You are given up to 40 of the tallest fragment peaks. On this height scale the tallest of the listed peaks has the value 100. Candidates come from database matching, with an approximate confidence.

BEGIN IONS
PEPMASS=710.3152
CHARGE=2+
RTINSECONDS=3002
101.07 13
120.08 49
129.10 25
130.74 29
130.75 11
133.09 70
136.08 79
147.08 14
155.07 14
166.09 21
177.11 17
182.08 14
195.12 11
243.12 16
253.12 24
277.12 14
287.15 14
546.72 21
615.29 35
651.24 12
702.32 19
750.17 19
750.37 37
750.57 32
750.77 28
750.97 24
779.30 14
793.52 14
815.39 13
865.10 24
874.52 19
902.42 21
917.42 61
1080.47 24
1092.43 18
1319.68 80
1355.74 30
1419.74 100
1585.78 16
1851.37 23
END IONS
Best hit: M[Oxidation]RDPVSSQYSSF
Assignment confidence: 99%
Modifications: oxidation on M1
Calculated mass: 1418.6136 Da
Precursor mass error: +1.6 ppm
Intensity explained: 29%
Bond coverage: 6 of 11
Observed mass: 1418.616 Da
Order not shown by the fragments: M1-V5, S7-Q8
Matched peaks: 166.09 = y1; 253.12 = y2; 615.29 = b5; 702.32 = b6; 917.42 = b8; 1080.47 = b9; 101.07 = imm. Q; 120.08 = imm. F; 136.08 = imm. Y

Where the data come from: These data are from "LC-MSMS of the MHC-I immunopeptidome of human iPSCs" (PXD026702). Derived from Homo sapiens. The study profiles MHC class I-presented peptides of human induced pluripotent stem cells to find pluripotency-associated peptides that could serve as shared tumor-specific antigens. Three iPSC lines were analysed either untreated or after interferon gamma treatment to raise MHC-I levels, each in two technical injections. No protease digestion was performed before the peptides were measured. The experiment used Q Exactive HF as its mass spectrometer.